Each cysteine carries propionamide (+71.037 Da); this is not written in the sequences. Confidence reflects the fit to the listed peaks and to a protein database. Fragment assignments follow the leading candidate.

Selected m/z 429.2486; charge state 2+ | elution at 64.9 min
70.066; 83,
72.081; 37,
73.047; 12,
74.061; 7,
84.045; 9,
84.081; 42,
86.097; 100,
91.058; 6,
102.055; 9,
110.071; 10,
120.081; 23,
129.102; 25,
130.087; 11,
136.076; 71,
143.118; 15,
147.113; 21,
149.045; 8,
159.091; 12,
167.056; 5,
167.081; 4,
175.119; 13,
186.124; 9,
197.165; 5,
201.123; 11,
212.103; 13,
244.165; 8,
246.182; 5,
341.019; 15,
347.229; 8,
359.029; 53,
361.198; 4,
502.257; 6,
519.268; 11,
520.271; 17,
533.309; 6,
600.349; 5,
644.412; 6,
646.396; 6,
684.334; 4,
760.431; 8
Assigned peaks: 147.113: y1 +K | 246.182: y2 +V | 347.229: y3 +T | 533.309: y4 +W | 646.396: y5 +L | 760.431: y6 +N | 212.103: b2 +PN | 129.102: y1-H2O | 130.087: y1-NH3 | 201.123: internal-TV | 70.066: imm. P | 72.081: imm. V | 74.061: imm. T | 84.081: imm. K-NH3 | 86.097: imm. L/I | 159.091: imm. W
Top hit: PNLWTVK 95%
Modified residues: none
Calculated mass: 856.4807 Da
Mass error: +2.3 ppm
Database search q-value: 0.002
Protein: Transcription elongation factor SPT5 (SUPT5H, O00267)
Location: 177-183
Observed mass: 856.483 Da
Cleavage: one end was not made by the enzyme

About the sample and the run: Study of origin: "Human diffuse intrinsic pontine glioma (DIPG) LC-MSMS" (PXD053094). The analysed material came from Homo sapiens. The sample: material: anti-Flag immunoprecipitate from whole-cell lysate; extract: Flag affinity pull-down, SDS-PAGE gel bands. Cleaved with trypsin. Which instrument and fragmentation? Q Exactive HF and HCD.